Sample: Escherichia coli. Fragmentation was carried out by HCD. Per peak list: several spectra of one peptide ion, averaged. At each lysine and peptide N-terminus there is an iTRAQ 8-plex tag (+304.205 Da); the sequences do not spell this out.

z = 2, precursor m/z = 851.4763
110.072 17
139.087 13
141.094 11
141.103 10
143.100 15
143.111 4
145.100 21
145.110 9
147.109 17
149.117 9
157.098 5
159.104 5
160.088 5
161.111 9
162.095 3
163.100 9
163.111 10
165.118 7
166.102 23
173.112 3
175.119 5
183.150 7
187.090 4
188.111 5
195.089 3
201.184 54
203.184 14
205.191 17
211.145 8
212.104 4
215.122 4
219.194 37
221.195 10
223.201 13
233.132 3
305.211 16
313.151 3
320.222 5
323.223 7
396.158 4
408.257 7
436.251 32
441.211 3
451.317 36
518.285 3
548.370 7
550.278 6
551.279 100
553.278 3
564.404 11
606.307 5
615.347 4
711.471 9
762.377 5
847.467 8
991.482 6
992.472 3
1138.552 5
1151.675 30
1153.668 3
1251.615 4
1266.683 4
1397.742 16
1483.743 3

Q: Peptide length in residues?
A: Residue count: 9.

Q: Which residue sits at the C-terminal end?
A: Residue: lysine (K).

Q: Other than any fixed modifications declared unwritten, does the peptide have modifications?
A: No modification to report.

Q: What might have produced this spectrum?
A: MDPNTQFLK (confident, 99%)

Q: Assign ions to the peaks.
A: [(305.211, "cleaved tag"), (313.151, "internal PNT"), (408.257, "a1"), (436.251, "b1"), (441.211, "internal PNTQ"), (451.317, "y1"), (551.279, "b2"), (564.404, "y2"), (711.471, "y3"), (762.377, "b4"), (991.482, "b6"), (992.472, "b6 13C"), (1138.552, "b7"), (1151.675, "y7"), (1266.683, "y8")]

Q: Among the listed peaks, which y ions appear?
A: y1, y2, y3, y7 and y8.

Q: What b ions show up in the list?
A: b1, b2, b4, b6 and b7.

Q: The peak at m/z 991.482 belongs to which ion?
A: The peak at m/z 991.482 belongs to b6, i.e. the first 6 residues (MDPNTQ), charge 1+.

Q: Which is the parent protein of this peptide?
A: Sugar phosphatase YidA (yidA, P0A8Y5), residues 145 to 153.